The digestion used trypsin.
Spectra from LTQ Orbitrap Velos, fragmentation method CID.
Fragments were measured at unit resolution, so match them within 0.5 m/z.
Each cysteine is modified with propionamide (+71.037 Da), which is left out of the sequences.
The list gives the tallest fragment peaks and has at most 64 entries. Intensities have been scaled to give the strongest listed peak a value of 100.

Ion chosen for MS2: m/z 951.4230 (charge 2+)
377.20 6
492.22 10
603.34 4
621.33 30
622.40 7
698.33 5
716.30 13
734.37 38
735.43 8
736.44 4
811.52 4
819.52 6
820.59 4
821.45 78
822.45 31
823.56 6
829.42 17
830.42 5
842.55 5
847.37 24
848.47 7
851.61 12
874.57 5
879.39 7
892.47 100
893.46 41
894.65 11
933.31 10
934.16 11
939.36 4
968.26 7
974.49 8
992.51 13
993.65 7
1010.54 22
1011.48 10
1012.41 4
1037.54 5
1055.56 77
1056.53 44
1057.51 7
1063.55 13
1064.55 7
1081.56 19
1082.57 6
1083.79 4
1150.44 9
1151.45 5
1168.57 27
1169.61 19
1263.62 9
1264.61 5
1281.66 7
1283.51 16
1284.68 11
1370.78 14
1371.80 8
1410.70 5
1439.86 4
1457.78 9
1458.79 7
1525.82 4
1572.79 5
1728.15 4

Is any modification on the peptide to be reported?
Nope.

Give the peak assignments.
377.20 is y3; 492.22 is y4; 621.33 is y5; 821.45 is y7; 892.47 is y8; 1055.56 is y9; 1283.51 is y11; 1370.78 is y12; 1457.78 is y13; 1572.79 is y14; 851.61 is y15 2+; 847.37 is b8; 1010.54 is b9; 1081.56 is b10; 1281.66 is b12; 1410.70 is b13; 1525.82 is b14; 603.34 is y5-H2O; 874.57 is y8-H2O; 1037.54 is y9-H2O; 842.55 is y15-H2O 2+; 716.30 is b7-H2O; 829.42 is b8-H2O; 992.51 is b9-H2O; 1063.55 is b10-H2O; 1263.62 is b12-H2O; 819.52 is a8; 734.37 is y6 or b7; 1168.57 is b11 or y10; 622.40 is y5 isotope; 822.45 is y7 isotope; 848.47 is b8 isotope; 893.46 is y8 isotope; 993.65 is b9-H2O isotope; 1011.48 is b9 isotope; 1056.53 is y9 isotope; 1082.57 is b10 isotope; 1264.61 is b12-H2O isotope; 1284.68 is y11 isotope; 1371.80 is y12 isotope; 1458.79 is y13 isotope

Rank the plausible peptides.
LSEDSSDLYASLEDMAR [0.99]

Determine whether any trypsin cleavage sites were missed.
No, none.

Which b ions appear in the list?
b8, b9, b10, b12, b13 and b14.

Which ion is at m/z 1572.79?
That's y14 at m/z 1572.79, in other words the last 14 residues (DSSDLYASLEDMAR), charge 1+.